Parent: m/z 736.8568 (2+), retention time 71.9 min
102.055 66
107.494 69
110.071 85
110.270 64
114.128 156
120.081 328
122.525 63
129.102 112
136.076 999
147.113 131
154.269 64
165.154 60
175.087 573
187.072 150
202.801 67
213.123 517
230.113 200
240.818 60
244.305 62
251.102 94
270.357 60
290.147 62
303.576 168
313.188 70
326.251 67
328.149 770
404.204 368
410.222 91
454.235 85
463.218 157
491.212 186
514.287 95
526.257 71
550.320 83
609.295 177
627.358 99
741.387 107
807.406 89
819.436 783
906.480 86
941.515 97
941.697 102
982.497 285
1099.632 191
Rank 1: [+27.9949]-LADYYPINSNFK (high)
Chemical formula: C69H97N15O21
Calculated mass: 1471.6983 Da
Backbone bonds with an ion: 6 of 11
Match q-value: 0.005
From protein: Electrogenic sodium bicarbonate cotransporter 1 (SLC4A4, Q9GL77)
Species: Bos taurus
Residues the ladder does not order: L1-A2, P6-I7, N8-F11
Ion assignments: 120.081 is imm(F), 129.102 is y1-H2O, 136.076 is imm(Y), 147.113 is y1, 187.072 is internal-AD, 213.123 is b2, 328.149 is b3, 410.222 is y7++, 463.218 is a4, 491.212 is b4, 526.257 is internal-PINSN, 609.295 is y5, 819.436 is y7, 982.497 is y8

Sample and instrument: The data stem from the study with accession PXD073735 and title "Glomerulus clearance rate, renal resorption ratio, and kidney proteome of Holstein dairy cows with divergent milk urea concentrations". The sample analysed here came from Bos taurus. Digestion enzyme: trypsin. Data acquired on Q Exactive HF.